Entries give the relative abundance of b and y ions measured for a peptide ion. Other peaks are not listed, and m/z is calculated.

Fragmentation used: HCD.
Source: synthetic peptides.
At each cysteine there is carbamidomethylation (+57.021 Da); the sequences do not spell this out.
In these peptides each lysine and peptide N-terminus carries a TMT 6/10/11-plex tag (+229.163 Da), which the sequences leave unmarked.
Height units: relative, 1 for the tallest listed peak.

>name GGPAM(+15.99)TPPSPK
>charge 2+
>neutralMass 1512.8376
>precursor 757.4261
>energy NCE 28
#MZ	intensity	Annotation
287.192	0.10	b1
344.213	0.15	b2
376.276	0.08	y1
377.737	0.07	y5(2+)
441.266	0.02	b3
473.328	0.62	y2
512.303	0.20	b4
560.361	0.14	y3
657.413	0.20	y4
659.338	0.11	b5
754.466	1.00	y5
760.386	0.17	b6
855.514	0.12	y6
1041.524	0.05	b9
1227.661	0.01	y10

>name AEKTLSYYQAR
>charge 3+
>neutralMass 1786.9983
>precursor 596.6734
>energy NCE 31
#MZ	intensity	Annotation
175.119	1.00	y1
394.258	0.14	b3(2+)
444.781	0.29	b4(2+)
501.323	0.57	b5(2+)
544.839	0.57	b6(2+)
626.371	1.00	b7(2+)
679.885	0.57	y9(2+)
700.341	0.14	y5
707.903	0.86	b8(2+)
744.406	0.29	y10(2+)
771.932	0.86	b9(2+)
787.373	0.43	y6
807.451	0.86	b10(2+)
1001.505	0.14	y8

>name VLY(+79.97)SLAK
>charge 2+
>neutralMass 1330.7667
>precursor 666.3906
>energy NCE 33
#MZ	intensity	Annotation
329.239	1.00	b1
376.276	0.48	y1
442.323	0.31	b2
447.313	0.29	y2
502.275	0.04	y6(2+)
560.397	0.11	y3
647.429	0.24	y4
685.352	0.16	b3
772.384	0.07	b4
885.468	0.11	b5
890.459	0.17	y5
956.506	0.14	b6
1003.543	0.40	y6

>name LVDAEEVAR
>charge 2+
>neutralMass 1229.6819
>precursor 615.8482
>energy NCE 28
#MZ	intensity	Annotation
175.119	0.63	y1
246.156	0.05	y2
343.254	0.48	b1
345.224	0.42	y3
442.323	0.18	b2
474.267	0.29	y4
557.350	1.00	b3
603.310	0.03	y5
628.387	0.11	b4
674.347	0.82	y6
757.429	0.23	b5
789.374	0.13	y7
886.472	0.35	b6
888.442	0.22	y8
985.540	0.14	b7
1056.578	0.16	b8